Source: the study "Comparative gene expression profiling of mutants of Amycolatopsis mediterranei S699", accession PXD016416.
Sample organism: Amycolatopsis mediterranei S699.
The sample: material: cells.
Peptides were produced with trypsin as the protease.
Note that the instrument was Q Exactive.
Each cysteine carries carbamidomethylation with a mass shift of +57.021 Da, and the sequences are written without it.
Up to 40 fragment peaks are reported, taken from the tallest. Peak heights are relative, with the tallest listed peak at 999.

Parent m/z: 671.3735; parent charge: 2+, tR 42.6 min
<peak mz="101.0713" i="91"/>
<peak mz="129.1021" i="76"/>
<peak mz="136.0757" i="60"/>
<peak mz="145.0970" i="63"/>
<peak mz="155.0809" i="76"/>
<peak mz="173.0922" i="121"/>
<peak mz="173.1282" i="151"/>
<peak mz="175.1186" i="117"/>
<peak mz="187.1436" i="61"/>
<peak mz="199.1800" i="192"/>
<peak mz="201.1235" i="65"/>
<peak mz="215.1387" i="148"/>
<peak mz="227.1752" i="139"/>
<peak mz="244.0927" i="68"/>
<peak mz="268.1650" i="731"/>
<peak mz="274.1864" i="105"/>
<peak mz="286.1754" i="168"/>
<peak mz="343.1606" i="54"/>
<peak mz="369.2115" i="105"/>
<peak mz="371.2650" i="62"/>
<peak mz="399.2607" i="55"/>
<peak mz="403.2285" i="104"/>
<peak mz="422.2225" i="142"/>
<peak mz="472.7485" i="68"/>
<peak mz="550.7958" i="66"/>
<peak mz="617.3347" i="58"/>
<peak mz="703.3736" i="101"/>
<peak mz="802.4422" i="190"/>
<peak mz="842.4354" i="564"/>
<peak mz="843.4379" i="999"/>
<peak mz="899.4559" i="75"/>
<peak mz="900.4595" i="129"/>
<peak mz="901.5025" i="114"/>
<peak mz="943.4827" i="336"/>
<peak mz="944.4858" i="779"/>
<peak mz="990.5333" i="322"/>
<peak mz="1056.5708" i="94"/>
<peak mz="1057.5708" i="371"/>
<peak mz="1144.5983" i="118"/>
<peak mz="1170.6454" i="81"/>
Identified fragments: 175.12 y1 +R, 274.19 y2 +V, 403.23 y3 +E, 842.44 y7, 943.48 y8 +T, 1056.57 y9 +I, 173.09 b2 +AT, 286.18 b3 +L, 399.26 b4 +I, 155.08 b2-H2O, 268.17 b3-H2O, 145.10 a2, 371.27 a4, 343.16 int(NLD)
Proposed peptides:
1. ATLITPNLDEVR | 0.99
Monoisotopic mass: 1340.7300 Da
Error: +1.8 ppm
Intensity explained: 36%
Protein match: Phosphomethylpyrimidine kinase (RAM_44000, A0A9R0P6R9)
Protein positions: 133-144
Neutral mass: 1340.732 Da
Order taken from the database: A1-T2, P6-D9